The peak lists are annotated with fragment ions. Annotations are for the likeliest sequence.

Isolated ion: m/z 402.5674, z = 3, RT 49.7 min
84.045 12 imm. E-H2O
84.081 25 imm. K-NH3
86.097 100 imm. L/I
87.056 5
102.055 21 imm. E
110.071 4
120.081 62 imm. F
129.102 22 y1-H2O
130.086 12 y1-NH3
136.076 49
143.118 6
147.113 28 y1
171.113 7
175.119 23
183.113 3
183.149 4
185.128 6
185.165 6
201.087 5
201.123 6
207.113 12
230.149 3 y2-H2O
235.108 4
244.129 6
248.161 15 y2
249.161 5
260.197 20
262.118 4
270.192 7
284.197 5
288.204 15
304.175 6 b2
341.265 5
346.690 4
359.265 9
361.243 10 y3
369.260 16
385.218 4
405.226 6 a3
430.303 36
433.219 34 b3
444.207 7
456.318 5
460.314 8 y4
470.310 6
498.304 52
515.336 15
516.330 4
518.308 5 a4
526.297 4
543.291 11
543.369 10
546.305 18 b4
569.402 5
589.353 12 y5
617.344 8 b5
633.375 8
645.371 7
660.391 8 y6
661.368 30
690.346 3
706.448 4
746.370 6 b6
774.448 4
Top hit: RFEIAEVLTK [secure]
Chemical formula: C55H92N14O16
Precursor error: -1.0 ppm
Intensity explained: 48%
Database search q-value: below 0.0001
Measured neutral mass: 1204.680 Da

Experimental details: The sample was prepared from Maribacter sp. MAR_2009_72. Conditions of this sample: strain: MAR_2009_72 (DSM 29384); material: cells; medium: HaHa_100V with 0.3 g/L casamino acids; treatment: galactose; dose: 2 g/L; time: harvest at OD600 0.25. Enzymatic digestion was performed using trypsin. Tandem mass spectra were obtained on Q Exactive HF by means of HCD fragmentation.